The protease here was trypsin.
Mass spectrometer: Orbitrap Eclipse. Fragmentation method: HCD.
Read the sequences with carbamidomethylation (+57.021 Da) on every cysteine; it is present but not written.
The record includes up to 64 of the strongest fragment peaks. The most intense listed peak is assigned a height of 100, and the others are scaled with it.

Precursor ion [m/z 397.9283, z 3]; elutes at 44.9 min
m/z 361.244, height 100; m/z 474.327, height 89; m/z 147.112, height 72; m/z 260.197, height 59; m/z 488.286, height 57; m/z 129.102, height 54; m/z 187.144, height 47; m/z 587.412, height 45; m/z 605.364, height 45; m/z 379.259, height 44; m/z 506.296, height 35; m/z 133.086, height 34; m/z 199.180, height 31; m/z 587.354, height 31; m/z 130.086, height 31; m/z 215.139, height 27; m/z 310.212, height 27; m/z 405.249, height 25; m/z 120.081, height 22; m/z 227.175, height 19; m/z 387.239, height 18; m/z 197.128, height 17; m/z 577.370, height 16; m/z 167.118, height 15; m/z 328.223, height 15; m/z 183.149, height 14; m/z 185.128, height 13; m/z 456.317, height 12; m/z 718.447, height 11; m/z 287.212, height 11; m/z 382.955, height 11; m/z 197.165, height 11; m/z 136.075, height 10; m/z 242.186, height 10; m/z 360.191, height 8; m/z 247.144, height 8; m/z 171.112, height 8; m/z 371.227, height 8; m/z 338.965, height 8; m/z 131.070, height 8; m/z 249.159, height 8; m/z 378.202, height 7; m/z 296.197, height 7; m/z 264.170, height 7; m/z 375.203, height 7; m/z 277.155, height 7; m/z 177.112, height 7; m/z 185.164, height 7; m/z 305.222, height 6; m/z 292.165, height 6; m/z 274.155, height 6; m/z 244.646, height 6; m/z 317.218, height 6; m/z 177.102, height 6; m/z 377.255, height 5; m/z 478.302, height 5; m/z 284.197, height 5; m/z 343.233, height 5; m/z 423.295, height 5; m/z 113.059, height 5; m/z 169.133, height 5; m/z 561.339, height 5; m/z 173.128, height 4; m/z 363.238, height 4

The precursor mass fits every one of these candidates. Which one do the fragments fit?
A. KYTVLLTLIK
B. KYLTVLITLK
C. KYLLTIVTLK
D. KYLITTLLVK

Pick B, KYLTVLITLK. Matching b and y ions: 8 for A, 10 for B, 5 for C and 3 for D.

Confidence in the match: 0.99
Assigned peaks: 129.102 -> y1-H2O+, 130.086 -> y1-NH3+, 136.075 -> imm Y, 147.112 -> y1+, 187.144 -> internal-LT-CO, 197.128 -> internal-LT-H2O, 199.180 -> internal-LI-CO, 215.139 -> internal-LT, 227.175 -> internal-LI, 242.186 -> y2-H2O+, 244.646 -> b4-H2O++, 249.159 -> internal-YL-CO, 260.197 -> y2+, 264.170 -> a2+, 274.155 -> b2-H2O+, 277.155 -> internal-YL, 292.165 -> b2+, 310.212 -> internal-LIT-H2O, 328.223 -> internal-LIT, 343.233 -> y3-H2O+, 360.191 -> internal-YLT-H2O, 361.244 -> y3+, 377.255 -> a3+, 378.202 -> internal-YLT, 387.239 -> b3-H2O+, 405.249 -> b3+, 456.317 -> y4-H2O+, 474.327 -> y4+, 478.302 -> a4+, 488.286 -> b4-H2O+, 506.296 -> b4+, 577.370 -> a5+, 587.354 -> b5-H2O+, 587.412 -> y5+, 605.364 -> b5+, 718.447 -> b6+